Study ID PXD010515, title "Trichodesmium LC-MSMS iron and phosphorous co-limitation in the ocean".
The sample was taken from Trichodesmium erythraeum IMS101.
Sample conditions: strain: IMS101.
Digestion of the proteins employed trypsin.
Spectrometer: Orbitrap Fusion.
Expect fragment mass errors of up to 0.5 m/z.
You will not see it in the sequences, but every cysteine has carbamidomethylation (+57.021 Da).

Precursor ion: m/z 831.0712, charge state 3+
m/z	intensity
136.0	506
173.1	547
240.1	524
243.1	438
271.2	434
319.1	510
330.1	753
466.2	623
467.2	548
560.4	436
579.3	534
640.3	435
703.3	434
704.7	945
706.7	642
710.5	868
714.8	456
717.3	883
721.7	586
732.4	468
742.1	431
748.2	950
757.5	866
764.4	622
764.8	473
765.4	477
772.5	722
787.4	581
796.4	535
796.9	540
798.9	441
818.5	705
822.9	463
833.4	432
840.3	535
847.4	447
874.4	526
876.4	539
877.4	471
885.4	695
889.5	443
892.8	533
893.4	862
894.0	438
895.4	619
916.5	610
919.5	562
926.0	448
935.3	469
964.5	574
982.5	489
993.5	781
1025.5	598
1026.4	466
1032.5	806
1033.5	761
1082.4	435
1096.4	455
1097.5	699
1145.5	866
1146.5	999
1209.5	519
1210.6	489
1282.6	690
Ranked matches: {"LSGGQSIEQSSAHLNAM[Oxidation]NALFGSR": "very high, 99%"}
Mods: oxidation on M17
Chemical formula: C103H167N33O37S
Monoisotopic mass: 2490.1921 Da
Precursor mass error: -0.1 ppm
Explained intensity: 24%
Observed mass: 2490.192 Da
Specificity: one end was not made by the enzyme
Matched peaks: 173.1: a2; 240.1: b3-18; 319.1: y3; 466.2: y4; 579.3: y5; 764.4: y7; 796.9: y15(2+); 982.5: y9; 1025.5: y19(2+); 1096.4: y10; 1145.5: b12; 1146.5: y22(2+); 1209.5: y11; 1210.6: y11 M+1; 1282.6: b13